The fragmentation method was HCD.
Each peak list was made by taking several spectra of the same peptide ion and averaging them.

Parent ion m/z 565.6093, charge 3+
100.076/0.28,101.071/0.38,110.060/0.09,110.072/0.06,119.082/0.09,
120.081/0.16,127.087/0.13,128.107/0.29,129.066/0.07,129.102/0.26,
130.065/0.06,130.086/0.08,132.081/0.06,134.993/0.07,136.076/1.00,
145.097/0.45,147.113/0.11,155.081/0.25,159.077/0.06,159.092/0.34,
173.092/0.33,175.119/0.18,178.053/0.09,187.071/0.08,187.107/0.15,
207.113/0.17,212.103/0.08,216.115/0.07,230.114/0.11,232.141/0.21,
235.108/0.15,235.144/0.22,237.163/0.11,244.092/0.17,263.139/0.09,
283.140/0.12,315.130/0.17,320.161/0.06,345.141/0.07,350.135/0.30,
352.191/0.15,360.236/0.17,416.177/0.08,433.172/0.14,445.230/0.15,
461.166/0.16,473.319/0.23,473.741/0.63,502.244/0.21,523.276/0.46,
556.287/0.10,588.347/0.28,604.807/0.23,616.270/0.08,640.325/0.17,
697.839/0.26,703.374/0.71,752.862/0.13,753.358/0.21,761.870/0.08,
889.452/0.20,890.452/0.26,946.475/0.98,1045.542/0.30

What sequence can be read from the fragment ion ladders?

Since the precursor at m/z 565.6093 has charge 3+, its neutral mass is 1693.806 Da.

Stepping through the y ions from the C-terminus, beginning from water plus a proton (19.018):
y1 175.119: +156.101 = R
y2 232.141: +57.022 = G
y3 360.236: +128.095 = K
y4 473.319: +113.083 = L/I
y5 588.347: +115.028 = D
y6 703.374: +115.027 = a mass that would fit D
y7 889.452: +186.078 = W
y8 946.475: +57.023 = G
y9 1045.542: +99.067 = V
Whole peptide (MH+) minus the last y ion: 649.27 = a gap that this step does not resolve

From a start of one proton (1.007), the b ions read from the N-terminal end:
b2 173.092: +172.085 = possibly A + T (order not shown)
b4 416.177: +243.085 = possibly D + Q, or E + N, or G + W (order not shown)

From b 416.177, y 1045.542 and the neutral mass: 234.10 = possibly A + Y, or F + S, or H + P (order not shown)

These steps get as far as [172.085 Da][243.085 Da][234.10 Da]VGW[115.027 Da]DLKGR, leaving the gaps open. L stands for leucine or isoleucine, which have the same mass.

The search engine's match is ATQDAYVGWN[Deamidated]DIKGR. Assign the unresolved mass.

172.085: AT, 172.085 by calculation
243.085: QD, 243.086 by calculation
234.10: AY, 234.100 by calculation
115.027: N[Deamidated], 115.027 by calculation
Whole peptide: calculated 1693.806 Da, measured 1693.806.

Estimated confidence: 0.99
Labelled peaks: imm. Y (136.076), y8 (946.475), y6 (703.374), y8(2+) (473.741), y9(2+) (523.276), a2 (145.097), imm. Q (101.071), imm. W (159.092), b2 (173.092), y9 (1045.542), DAY internal (350.135), y5 (588.347), y12(2+) (697.839), b2-H2O (155.081), y4 (473.319), y10(2+) (604.807), YV-CO internal (235.144), y13-NH3(2+) (753.358), y2 (232.141), y7 (889.452), y1 (175.119), AY-CO internal (207.113), QDA internal (315.130), y3 (360.236), QD internal (244.092), y11(2+) (640.325), AY internal (235.108), y6(2+) (352.191), y7(2+) (445.230), y13-H2O(2+) (752.862), b3-H2O (283.140), y4(2+) (237.163), TQ internal (230.114), YV internal (263.139), TQ-H2O internal (212.103), b4 (416.177), y13(2+) (761.870), DA internal (187.071), TQD internal (345.141), DA-CO internal (159.077), YVG internal (320.161)